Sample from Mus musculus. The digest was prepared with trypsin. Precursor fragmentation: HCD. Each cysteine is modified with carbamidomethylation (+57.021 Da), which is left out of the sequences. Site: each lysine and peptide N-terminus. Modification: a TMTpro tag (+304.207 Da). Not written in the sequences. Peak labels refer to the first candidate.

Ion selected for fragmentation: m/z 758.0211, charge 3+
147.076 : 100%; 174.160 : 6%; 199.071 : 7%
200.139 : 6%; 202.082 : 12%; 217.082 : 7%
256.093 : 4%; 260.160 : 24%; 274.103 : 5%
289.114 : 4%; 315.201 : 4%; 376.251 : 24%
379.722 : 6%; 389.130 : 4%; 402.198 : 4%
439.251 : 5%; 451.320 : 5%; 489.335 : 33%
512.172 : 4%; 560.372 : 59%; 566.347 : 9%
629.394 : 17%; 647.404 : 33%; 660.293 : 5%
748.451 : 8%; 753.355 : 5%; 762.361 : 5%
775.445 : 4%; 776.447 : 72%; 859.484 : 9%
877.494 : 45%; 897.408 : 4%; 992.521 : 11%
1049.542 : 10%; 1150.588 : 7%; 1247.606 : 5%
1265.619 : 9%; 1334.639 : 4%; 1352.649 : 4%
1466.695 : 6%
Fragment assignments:
147.08: y1
199.07: internal SE-H2O
202.08: internal SN
217.08: internal SE
256.09: internal TN[+0.9840]G-H2O
260.16: y2
274.10: internal TN[+0.9840]G
289.11: internal SNS
376.25: b1
389.13: internal N[+0.9840]GTD
402.20: internal SSNI
489.34: b2
560.37: b3
629.39: b4-H2O
647.40: b4
748.45: a5
776.45: b5
859.48: b6-H2O
877.49: b6
992.52: b7
1049.54: b8
1150.59: b9
1247.61: b10-H2O
1265.62: b10
1334.64: b11-H2O
1352.65: b11
1466.70: b12
Candidate sequences:
1. ALASETN[+0.9840]GTDSNGSNSSNIQ (prob. 0.99)
Modifications: deamidation on N7; Molecular formula: C83[13C]7H147N25[15N]2O41; Calculated monoisotopic mass: 2271.0423 Da; Precursor mass error: -0.4 ppm; Explained intensity: 88%; From protein: Protein phosphatase 3 catalytic subunit alpha (Ppp3ca, P63328); Position in protein: 502-521; Organism: Mus musculus; Precursor neutral mass: 2271.041 Da; Residues the ladder does not order: G13-N18